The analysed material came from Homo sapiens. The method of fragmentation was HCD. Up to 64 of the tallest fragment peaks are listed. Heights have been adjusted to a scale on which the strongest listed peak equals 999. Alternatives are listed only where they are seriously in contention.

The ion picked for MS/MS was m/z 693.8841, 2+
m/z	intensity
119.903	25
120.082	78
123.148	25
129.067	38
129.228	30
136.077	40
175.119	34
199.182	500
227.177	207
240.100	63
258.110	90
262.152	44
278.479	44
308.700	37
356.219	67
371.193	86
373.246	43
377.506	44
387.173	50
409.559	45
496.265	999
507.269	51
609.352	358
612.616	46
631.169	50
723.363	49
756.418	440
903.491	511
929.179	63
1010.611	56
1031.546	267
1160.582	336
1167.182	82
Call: LLEQFFLPHSR [99%]
Modified residues: none
Elemental formula: C66H99N17O16
Calculated monoisotopic mass: 1385.7456 Da
Intensity explained: 84%
Cleavages seen: 8 of 10
Protein: Peroxisomal sarcosine oxidase (PIPOX, Q9P0Z9)
Observed mass: 1385.754 Da
Matched peaks:
119.903	25	?
120.082	78	imm(F)
123.148	25	?
129.067	38	?
129.228	30	?
136.077	40	?
175.119	34	y1+
199.182	500	a2+
227.177	207	b2+
240.100	63	int EQ-H2O
258.110	90	int EQ
262.152	44	y2+
278.479	44	?
308.700	37	?
356.219	67	b3+
371.193	86	int LEQ
373.246	43	?
377.506	44	?
387.173	50	?
409.559	45	?
496.265	999	y4+
507.269	51	y8-H2O++
609.352	358	y5+
612.616	46	?
631.169	50	?
723.363	49	?
756.418	440	y6+
903.491	511	y7+
929.179	63	?
1010.611	56	?
1031.546	267	y8+
1160.582	336	y9+
1167.182	82	?